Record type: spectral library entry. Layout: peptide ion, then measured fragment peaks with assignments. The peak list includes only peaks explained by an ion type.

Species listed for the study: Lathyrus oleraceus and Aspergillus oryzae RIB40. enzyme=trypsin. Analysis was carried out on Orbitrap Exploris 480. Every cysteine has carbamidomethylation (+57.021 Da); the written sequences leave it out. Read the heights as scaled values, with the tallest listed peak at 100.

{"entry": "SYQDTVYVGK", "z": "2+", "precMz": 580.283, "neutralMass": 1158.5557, "mz": [129.10, 136.08, 204.14, 223.11, 251.10, 303.20, 446.23, 466.27, 781.41, 892.45, 909.47], "abundance": [12, 14, 26, 100, 14, 14, 10, 20, 24, 27, 20], "label": ["y1-H2O+", "immonium Y", "y2+", "a2+", "b2+", "y3+", "y8-H2O++", "y4+", "y7+", "y8-NH3+", "y8+"]}
Certainty: 99%

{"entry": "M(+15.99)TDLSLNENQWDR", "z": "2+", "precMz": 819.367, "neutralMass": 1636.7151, "mz": [175.12, 221.10, 249.09, 346.11, 364.12, 604.28, 847.37, 961.41, 1074.49, 1161.53, 1274.64, 1389.65], "abundance": [29, 11, 45, 12, 54, 13, 19, 64, 50, 100, 22, 27], "label": ["y1+", "a2+", "b2+", "b3-H2O+", "b3+", "y4+", "y6+", "y7+", "y8+", "y9+", "y10+", "y11+"]}
Certainty: 99%